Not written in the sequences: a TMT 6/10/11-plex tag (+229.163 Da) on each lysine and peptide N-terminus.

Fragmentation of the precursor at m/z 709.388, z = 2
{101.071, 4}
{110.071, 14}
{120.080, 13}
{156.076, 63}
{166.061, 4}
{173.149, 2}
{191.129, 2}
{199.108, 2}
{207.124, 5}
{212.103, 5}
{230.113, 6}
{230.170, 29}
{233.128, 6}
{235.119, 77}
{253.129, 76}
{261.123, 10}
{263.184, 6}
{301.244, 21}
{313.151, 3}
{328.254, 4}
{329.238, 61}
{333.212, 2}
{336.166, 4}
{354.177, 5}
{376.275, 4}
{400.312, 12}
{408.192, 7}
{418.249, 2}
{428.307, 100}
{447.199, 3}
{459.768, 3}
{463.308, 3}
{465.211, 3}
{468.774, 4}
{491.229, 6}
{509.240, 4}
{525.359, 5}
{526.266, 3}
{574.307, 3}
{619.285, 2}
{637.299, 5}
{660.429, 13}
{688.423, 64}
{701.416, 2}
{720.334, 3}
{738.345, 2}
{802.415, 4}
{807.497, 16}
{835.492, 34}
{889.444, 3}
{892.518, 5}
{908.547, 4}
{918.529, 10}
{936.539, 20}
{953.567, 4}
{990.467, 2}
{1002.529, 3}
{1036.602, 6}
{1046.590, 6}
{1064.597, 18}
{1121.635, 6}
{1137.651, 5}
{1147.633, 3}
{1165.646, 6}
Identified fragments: immonium Q = 101.071 | immonium H = 110.071 | immonium F = 120.080 | y1+ = 156.076 | int. TP = 199.108 | int. TQ-H2O = 212.103 | int. TQ = 230.113 | intact tag = 230.170 | int. PY-CO = 233.128 | y2-H2O+ = 235.119 | y2+ = 253.129 | int. PY = 261.123 | a1+ = 301.244 | b1+ = 329.238 | y3-H2O+ = 336.166 | y3+ = 354.177 | a2+ = 400.312 | int. PYF = 408.192 | b2+ = 428.307 | y4-NH3+ = 465.211 | int. PYFT = 509.240 | b3+ = 525.359 | int. PYFTQ = 637.299 | a4+ = 660.429 | b4+ = 688.423 | int. PYFTQT = 738.345 | a5+ = 807.497 | b5+ = 835.492 | a6+ = 908.547 | b6-H2O+ = 918.529 | b6+ = 936.539 | y8+ = 990.467 | a7+ = 1036.602 | b7-H2O+ = 1046.590 | b7+ = 1064.597 | a8+ = 1137.651 | b8-H2O+ = 1147.633 | b8+ = 1165.646
Possible sequences:
#1 VVPYFTQTPH (0.99)
Chemical formula: C65[13C]4H101N14[15N]O17
Matched intensity: 89%
Backbone bonds with an ion: 9 of 9
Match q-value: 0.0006
Termini: one end was not made by the enzyme
Order not fixed by the main ion series: none

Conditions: In terms of species, the sample is from Canis lupus familiaris. Experimental condition: strain: MDCK-II. Digestion enzyme: trypsin. Mass spectrometer used: Orbitrap Fusion Lumos.